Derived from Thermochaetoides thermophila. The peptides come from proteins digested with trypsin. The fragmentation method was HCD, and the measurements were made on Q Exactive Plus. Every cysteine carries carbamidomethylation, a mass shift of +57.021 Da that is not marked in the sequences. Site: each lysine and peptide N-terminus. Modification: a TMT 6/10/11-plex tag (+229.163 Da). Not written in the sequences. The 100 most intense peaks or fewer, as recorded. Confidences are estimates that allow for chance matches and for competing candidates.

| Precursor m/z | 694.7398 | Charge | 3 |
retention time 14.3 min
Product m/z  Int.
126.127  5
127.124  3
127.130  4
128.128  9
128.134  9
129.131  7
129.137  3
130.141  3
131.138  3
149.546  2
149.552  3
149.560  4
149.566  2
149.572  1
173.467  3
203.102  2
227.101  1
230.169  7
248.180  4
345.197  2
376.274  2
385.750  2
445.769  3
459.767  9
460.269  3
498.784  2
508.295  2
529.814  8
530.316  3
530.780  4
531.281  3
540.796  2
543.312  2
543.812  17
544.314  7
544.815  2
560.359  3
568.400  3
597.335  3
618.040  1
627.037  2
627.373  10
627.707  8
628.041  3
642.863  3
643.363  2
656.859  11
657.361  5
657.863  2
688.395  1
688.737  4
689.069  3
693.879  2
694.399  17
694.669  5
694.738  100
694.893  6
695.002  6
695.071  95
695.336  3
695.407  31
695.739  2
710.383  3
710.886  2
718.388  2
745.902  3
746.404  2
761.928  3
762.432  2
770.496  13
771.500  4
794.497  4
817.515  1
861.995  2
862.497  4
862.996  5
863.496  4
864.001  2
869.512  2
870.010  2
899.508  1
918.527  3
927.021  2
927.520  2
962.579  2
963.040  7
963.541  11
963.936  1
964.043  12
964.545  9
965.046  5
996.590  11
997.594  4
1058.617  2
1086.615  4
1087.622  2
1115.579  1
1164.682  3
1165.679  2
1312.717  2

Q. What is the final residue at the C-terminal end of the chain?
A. S, serine.

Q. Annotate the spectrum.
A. tag reporter (126.127), tag reporter (127.124), tag reporter (127.130), tag reporter (128.128), tag reporter (128.134), tag reporter (129.131), tag reporter (129.137), tag reporter (130.141), tag reporter (131.138), y2 (203.102), intact tag (230.169), b1 (345.197), y5++ (385.750), b4++ (459.767), b4++ isotope (460.269), b5++ (508.295), b6++ (543.812), b6++ isotope (544.314), b6++ 2nd isotope (544.815), y3 (560.359), PLK internal (568.400), b8++ (656.859), b8++ isotope (657.361), b8++ 2nd isotope (657.863), prec-H2O+++ (688.737), prec-H2O+++ isotope (689.069), prec+++ (694.738), prec+++ isotope (695.071), prec+++ 2nd isotope (695.407), prec+++ 3rd isotope (695.739), b10++ (761.928), b10++ isotope (762.432), y5 (770.496), y5 isotope (771.500), PEPLK internal (794.497), y12++ (869.512), y12++ isotope (870.010), b4 (918.527), y7 (996.590), y7 isotope (997.594), a6 (1058.617), b6 (1086.615), b6 isotope (1087.622), y9 (1164.682), y9 isotope (1165.679), b8 (1312.717)

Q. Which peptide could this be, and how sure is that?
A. DSKEPAPEPLKPS (prob. 0.99)